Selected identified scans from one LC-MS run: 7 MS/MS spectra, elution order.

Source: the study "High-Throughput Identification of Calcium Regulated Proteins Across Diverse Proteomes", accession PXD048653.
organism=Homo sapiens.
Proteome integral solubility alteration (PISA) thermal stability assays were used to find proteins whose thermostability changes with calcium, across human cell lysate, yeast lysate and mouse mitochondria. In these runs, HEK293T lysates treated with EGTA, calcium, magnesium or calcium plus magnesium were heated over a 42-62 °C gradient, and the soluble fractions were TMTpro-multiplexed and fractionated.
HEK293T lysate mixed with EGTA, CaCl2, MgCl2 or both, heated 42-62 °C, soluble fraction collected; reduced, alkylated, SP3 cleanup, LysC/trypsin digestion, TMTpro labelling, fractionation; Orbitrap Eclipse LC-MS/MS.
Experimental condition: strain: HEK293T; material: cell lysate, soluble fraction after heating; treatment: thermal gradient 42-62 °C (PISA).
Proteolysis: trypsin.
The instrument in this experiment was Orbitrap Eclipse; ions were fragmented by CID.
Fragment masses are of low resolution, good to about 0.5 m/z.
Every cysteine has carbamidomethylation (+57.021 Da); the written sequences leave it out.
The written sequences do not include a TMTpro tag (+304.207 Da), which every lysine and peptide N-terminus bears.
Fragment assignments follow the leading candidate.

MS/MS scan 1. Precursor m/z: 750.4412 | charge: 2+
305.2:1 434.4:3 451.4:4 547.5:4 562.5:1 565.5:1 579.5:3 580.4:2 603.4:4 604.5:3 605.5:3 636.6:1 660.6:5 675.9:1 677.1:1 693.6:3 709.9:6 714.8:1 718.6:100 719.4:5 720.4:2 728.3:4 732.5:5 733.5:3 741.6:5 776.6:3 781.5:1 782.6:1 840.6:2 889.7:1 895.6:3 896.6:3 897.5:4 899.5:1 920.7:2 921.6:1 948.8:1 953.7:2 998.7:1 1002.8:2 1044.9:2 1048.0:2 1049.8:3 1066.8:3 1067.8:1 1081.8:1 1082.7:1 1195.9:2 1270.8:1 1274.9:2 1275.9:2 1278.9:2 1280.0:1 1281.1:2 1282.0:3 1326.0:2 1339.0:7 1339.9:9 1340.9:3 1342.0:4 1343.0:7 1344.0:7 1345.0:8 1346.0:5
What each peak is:
- y_1, 451.4
- y_2, 579.5
- y_3, 693.6
- y_6, 1066.8
- b_2, 547.5
- b_3, 660.6
- p-H2O^2, 741.6
- y_6 isotope, 1067.8
Suggested sequence: ELLM[+15.9949]NQK
Assignment confidence: 90%
Other contenders: none found
Error: +0.3 ppm
Protein: Protein FAM107B (FAM107B, Q9H098)
Taxon: Homo sapiens
Observed mass: 1498.868 Da

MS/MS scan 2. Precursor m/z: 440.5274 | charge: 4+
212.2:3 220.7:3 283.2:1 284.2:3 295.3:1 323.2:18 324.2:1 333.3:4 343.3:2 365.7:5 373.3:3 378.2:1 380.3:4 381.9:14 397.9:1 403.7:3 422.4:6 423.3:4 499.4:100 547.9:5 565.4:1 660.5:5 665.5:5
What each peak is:
- y_4^2, 220.7
- y_6, 665.5
- y_6^2, 333.3
- y_7^2, 381.9
- b_2, 565.4
- b_3^2, 499.4
- b_4^2, 547.9
- b_6^2, 660.5
- y_4-H2O, 422.4
Suggested sequence: LFKPPQPPAR
Assignment confidence: 99%
Other contenders: none found
Error: +0.2 ppm
Protein: Eukaryotic translation initiation factor 3 subunit H (EIF3H, O15372)
Taxon: Homo sapiens
Observed mass: 1758.080 Da

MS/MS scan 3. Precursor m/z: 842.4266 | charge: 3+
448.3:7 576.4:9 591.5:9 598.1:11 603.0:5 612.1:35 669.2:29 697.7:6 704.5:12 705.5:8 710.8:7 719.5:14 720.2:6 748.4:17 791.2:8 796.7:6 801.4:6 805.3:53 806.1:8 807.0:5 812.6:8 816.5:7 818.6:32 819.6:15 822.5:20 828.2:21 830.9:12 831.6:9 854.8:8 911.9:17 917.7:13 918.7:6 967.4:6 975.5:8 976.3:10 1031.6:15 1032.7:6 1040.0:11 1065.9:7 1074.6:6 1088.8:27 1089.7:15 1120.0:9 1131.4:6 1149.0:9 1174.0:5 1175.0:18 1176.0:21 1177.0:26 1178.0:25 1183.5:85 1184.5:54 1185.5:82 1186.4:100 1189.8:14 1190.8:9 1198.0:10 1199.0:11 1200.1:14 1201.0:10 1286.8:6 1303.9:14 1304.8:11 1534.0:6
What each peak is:
- y_3, 448.3
- y_4, 576.4
- y_5, 704.5
- y_6, 818.6
- y_7, 917.7
- y_8, 1031.6
- y_9, 1088.8
- y_10, 1189.8
- y_11, 1303.9
- y_13, 1534.0
- b_7^2, 612.1
- b_8^2, 669.2
- b_9^2, 719.5
- b_10^2, 748.4
- b_11^2, 805.3
- b_12^2, 854.8
- b_13^2, 911.9
- b_15^2, 1040.0
- b_16^2, 1120.0
- y_11-NH3, 1286.8
- b_2-NH3, 591.5
- y_6 isotope, 819.6
- y_7 isotope, 918.7
- y_8 isotope, 1032.7
- y_9 isotope, 1089.7
- y_10 isotope, 1190.8
- y_11 isotope, 1304.8
Suggested sequence: RFPWTTENTGNVNQQCIR
Assignment confidence: 99%
Other contenders: none found
Error: +0.6 ppm
Protein: cGMP-specific 3',5'-cyclic phosphodiesterase (PDE5A, O76074)
Taxon: Homo sapiens
Observed mass: 2524.258 Da

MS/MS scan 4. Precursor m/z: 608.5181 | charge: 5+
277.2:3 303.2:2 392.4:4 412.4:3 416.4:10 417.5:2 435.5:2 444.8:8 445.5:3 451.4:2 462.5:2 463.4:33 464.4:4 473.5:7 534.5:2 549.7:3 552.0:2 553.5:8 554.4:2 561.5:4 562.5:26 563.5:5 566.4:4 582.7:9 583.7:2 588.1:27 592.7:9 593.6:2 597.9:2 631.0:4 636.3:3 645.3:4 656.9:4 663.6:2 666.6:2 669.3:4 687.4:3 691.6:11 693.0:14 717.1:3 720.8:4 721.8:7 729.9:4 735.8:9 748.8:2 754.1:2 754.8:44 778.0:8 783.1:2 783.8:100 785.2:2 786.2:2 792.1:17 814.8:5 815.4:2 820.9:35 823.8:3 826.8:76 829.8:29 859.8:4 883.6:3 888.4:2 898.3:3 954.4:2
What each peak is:
- y_3, 416.4
- y_4, 553.5
- y_13^3, 592.7
- y_16^3, 693.0
- y_17^3, 735.8
- y_18^3, 754.8
- y_19^3, 783.8
- y_20^3, 826.8
- b_1, 392.4
- b_2, 463.4
- b_3, 562.5
- b_4, 691.6
- b_18^3, 792.1
- b_19^3, 829.8
- b_2-H2O, 445.5
- a_3, 534.5
- y_3 isotope, 417.5
- b_2 isotope, 464.4
- y_4 isotope, 554.4
- b_3 isotope, 563.5
Suggested sequence: SAVESGQADDERVREYYLLHLQR
Assignment confidence: 99%
Other contenders: none found
Error: -0.0 ppm
Protein: Immunoglobulin-binding protein 1 (IGBP1, P78318)
Taxon: Homo sapiens
Observed mass: 3037.554 Da

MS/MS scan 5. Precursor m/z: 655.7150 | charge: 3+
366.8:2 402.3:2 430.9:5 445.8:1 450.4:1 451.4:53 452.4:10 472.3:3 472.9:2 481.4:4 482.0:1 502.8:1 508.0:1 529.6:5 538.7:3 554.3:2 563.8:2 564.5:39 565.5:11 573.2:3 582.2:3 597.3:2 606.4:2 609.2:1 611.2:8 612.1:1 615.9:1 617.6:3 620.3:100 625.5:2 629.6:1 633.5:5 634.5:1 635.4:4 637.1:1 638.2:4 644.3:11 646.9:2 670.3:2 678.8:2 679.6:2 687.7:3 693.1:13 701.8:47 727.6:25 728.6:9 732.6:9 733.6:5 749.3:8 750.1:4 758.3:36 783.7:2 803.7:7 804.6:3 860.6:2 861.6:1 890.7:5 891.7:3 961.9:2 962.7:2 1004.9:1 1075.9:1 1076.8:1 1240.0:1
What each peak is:
- y_1, 451.4
- y_2, 564.5
- y_3, 727.6
- y_4, 890.7
- y_7^2, 582.2
- y_8^2, 617.6
- b_3, 633.5
- b_4, 732.6
- b_5, 803.7
- b_6, 860.6
- b_6^2, 430.9
- b_7^2, 481.4
- b_8^2, 538.7
- b_9^2, 620.3
- b_10^2, 701.8
- b_11^2, 758.3
- b_8-H2O^2, 529.6
- b_9-H2O^2, 611.2
- y_1 isotope, 452.4
- y_2 isotope, 565.5
- b_3 isotope, 634.5
- y_3 isotope, 728.6
- b_4 isotope, 733.6
- b_5 isotope, 804.6
- b_6 isotope, 861.6
- y_4 isotope, 891.7
Suggested sequence: TQVVAGTNYYIK
Assignment confidence: 99%
Other contenders: none found
Error: +0.2 ppm
Protein: Cystatin-A (CSTA, P01040)
Taxon: Homo sapiens
Observed mass: 1964.123 Da

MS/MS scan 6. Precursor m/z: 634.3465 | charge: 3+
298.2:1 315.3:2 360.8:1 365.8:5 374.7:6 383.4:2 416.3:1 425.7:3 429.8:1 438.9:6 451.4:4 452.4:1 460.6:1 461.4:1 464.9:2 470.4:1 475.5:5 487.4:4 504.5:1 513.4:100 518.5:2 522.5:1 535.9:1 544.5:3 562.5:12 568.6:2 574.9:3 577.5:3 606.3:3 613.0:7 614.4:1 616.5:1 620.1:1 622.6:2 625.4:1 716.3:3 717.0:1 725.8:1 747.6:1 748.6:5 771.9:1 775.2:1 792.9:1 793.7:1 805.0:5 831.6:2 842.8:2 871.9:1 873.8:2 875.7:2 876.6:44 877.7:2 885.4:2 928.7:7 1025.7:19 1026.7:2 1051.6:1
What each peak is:
- y_8, 928.7
- y_9, 1025.7
- y_9^2, 513.4
- y_10^2, 577.5
- b_2, 475.5
- b_3, 562.5
- b_4, 748.6
- b_5, 876.6
- b_3-H2O, 544.5
- b_5 isotope, 877.7
- y_9 isotope, 1026.7
Suggested sequence: GLSWQPPPYTPTPR
Assignment confidence: 99%
Other contenders: none found
Error: +0.5 ppm
Protein: E3 ubiquitin-protein ligase HUWE1 (HUWE1, Q7Z6Z7)
Taxon: Homo sapiens
Observed mass: 1900.018 Da

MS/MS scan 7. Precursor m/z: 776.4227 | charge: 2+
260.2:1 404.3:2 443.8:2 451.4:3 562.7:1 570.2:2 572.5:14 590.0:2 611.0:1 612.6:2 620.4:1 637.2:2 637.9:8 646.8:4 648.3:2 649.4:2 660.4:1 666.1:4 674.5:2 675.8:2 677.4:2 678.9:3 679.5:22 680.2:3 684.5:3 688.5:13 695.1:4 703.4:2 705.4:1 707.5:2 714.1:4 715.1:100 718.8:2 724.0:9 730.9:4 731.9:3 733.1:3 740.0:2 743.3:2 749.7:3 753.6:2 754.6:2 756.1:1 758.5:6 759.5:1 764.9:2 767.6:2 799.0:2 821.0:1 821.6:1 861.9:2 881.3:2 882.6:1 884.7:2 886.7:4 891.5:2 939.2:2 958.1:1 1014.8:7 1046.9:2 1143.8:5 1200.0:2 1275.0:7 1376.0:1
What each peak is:
- b_5, 886.7
- b_6, 1014.8
- b_7, 1143.8
- b_8, 1275.0
- p-H2O^2, 767.6
Suggested sequence: VQQLLQEMTAS
Assignment confidence: 90%
Other contenders: none found
Error: +0.6 ppm
Protein: Interleukin-1 receptor-associated kinase 4 (IRAK4, Q9NWZ3)
Taxon: Homo sapiens
Observed mass: 1550.831 Da